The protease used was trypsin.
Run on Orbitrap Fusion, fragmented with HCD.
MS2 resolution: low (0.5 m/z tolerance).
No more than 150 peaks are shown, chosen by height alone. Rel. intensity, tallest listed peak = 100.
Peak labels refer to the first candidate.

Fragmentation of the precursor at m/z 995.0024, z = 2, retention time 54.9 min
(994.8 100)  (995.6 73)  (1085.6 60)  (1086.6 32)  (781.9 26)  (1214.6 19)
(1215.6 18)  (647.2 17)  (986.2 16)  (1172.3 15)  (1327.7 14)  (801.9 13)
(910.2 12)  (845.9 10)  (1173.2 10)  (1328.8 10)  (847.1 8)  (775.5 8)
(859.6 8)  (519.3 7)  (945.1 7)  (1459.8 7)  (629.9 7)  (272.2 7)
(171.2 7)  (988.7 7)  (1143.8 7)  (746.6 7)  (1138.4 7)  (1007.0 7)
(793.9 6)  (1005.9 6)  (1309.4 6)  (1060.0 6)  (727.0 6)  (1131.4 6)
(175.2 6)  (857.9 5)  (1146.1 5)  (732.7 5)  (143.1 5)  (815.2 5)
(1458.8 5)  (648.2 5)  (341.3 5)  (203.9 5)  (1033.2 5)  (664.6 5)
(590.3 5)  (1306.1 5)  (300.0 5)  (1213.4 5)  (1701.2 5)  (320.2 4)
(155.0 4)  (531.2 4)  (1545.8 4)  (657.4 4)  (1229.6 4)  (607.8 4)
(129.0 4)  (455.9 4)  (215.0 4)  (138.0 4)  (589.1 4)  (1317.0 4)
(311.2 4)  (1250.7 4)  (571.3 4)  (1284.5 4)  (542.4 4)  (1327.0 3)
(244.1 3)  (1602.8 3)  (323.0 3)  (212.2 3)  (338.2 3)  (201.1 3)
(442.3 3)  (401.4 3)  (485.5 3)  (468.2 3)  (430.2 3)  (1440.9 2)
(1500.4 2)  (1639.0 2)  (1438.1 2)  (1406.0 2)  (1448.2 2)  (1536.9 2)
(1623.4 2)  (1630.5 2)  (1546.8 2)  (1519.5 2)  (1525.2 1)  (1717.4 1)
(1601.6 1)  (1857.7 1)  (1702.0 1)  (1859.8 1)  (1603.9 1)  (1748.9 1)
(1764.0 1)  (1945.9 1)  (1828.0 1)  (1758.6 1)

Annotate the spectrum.
y1 +R = 175.2 | y4 +TEN = 519.3 | y5 +K = 647.2 | y6 +V = 746.6 | y7 +L = 859.6 | y8 +E = 988.7 | y9 +P = 1085.6 | y10 +E = 1214.6 | y10++ = 607.8 | y11 +L = 1327.7 | y11++ = 664.6 | y12 +M = 1458.8 | y13 +S = 1545.8 | y14 +G = 1602.8 | y14++ = 801.9 | y16++ +ES = 910.2 | b2 +GL = 171.2 | b3 +E = 300.0 | b6 +SGS = 531.2 | b8 +ML = 775.5 | y12-H2O = 1440.9 | a2 = 143.1 | p-H2O++ = 986.2 | y5 iso1 = 648.2 | y9 iso1 = 1086.6 | y10 iso1 = 1215.6 | y11 iso1 = 1328.8 | y13 iso1 = 1546.8 | y14 iso1 = 1603.9

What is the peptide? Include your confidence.
#1 GLESGSMLEPELVKTENR	0.99

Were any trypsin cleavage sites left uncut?
Total missed: 1 (after K14).

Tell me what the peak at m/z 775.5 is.
Assignment for m/z 775.5: b8, i.e. the first 8 residues (GLESGSML), charge 1+.

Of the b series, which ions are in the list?
b2, b3, b6 and b8.

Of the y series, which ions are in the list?
y1, y4, y5, y6, y7, y8, y9, y10, y11, y12, y13, y14 and y16.